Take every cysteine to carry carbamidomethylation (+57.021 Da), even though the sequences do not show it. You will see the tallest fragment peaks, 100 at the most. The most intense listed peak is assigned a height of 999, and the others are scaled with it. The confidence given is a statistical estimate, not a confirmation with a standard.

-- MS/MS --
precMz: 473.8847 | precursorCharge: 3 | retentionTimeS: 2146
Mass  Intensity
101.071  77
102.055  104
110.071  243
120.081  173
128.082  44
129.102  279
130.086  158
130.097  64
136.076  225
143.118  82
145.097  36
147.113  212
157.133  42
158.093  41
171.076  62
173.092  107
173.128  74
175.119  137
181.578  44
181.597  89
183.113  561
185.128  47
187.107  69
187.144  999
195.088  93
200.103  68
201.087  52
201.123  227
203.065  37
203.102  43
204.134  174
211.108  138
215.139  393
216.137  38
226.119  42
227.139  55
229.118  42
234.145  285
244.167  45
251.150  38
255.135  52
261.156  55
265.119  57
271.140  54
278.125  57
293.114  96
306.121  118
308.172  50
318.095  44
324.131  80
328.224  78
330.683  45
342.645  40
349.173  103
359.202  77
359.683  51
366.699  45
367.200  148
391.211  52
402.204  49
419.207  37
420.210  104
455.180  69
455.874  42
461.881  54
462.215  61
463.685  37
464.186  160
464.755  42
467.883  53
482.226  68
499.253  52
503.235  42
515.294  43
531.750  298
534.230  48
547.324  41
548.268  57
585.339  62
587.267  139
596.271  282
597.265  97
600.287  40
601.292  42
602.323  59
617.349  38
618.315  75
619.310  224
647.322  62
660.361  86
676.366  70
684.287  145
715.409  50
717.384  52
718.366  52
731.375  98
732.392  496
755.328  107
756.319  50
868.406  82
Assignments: a1 = 102.055 | H immonium = 110.071 | y1-H2O = 129.102 | y1-NH3 = 130.086 | Y immonium = 136.076 | y1 = 147.113 | y2-NH3 = 187.107 | a2 = 201.123 | y2 = 204.134 | b2-H2O = 211.108 | b2 = 229.118 | int. EGH-H2O = 306.121 | int. GHL = 308.172 | int. SDD = 318.095 | int. EGH = 324.131 | y6^2 = 342.645 | b7-H2O^2 = 359.683 | y3 = 367.200 | precursor-H2O^3 = 467.883 | y4 = 482.226 | y9^2 = 503.235 | y10^2 = 531.750 | b5-H2O = 534.230 | y11-H2O^2 = 587.267 | y11^2 = 596.271 | b6-H2O = 647.322 | y6 = 684.287 | b7-H2O = 718.366 | y7 = 755.328 | y8 = 868.406
Sequences that fit:
* EVEGHLASDDYGK	confident, 99%
Modified residues: none
Chemical formula: C60H90N16O24
Monoisotopic mass: 1418.6314 Da
Intensity explained: 35%
Bond coverage: 10 of 12
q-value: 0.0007
From protein: Spectrin alpha chain, non-erythrocytic 1 (SPTAN1, Q13813)
Position in protein: 696-708
Neutral mass: 1418.632 Da
Stretches of unproven order: E1-V2, S8-D9

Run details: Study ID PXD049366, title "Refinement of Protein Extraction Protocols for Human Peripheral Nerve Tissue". organism=Homo sapiens. Experimental condition: material: sural nerve tissue, fresh frozen; extract: RIPA buffer then 8 M urea, Bullet Blender; dose: 4700 µg tissue. The protease used was trypsin. The instrument in this experiment was Orbitrap Eclipse; ions were fragmented by HCD.